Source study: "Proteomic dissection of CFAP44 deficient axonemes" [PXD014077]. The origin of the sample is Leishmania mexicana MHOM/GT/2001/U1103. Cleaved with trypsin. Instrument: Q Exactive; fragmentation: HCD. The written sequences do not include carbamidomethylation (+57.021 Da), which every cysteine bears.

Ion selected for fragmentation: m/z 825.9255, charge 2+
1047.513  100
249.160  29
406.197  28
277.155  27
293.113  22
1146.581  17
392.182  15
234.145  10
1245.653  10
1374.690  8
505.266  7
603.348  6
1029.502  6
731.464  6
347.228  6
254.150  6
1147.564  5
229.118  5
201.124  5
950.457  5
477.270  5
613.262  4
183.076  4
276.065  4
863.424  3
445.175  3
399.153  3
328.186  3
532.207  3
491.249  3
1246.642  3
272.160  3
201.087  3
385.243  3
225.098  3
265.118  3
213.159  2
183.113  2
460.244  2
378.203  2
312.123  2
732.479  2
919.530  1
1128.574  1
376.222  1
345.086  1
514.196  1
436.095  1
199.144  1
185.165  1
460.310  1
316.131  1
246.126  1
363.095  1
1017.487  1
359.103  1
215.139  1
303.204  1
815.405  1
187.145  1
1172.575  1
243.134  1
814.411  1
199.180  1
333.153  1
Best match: IYEVVPSMESVLER (prob. 0.99)
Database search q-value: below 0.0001
From protein: Dynein heavy chain, cytoplasmic (LMXM_25_0980, E9AXH6)
Location: 2920-2933
Protein's organism: Leishmania mexicana
Neutral mass: 1649.836 Da
Order not shown by the fragments: I1-Y2, M8-E9, S10-R14
Annotation:
603.348 y_5
863.424 y_7
950.457 y_8
1047.513 y_9
1146.581 y_10
1245.653 y_11
1374.690 y_12
277.155 b_2
406.197 b_3
505.266 b_4
1029.502 y_9-H2O
1128.574 y_10-H2O
249.160 a_2
378.203 a_3
477.270 a_4
185.165 int. VL-CO
199.144 int. VV
201.124 int. EV-CO
213.159 int. VL
215.139 int. LE-CO
229.118 int. EV
243.134 int. LE
265.118 int. YE-CO
293.113 int. YE
316.131 int. PSM
328.186 int. EVV
392.182 int. YEV
445.175 int. PSME
491.249 int. YEVV
532.207 int. PSMES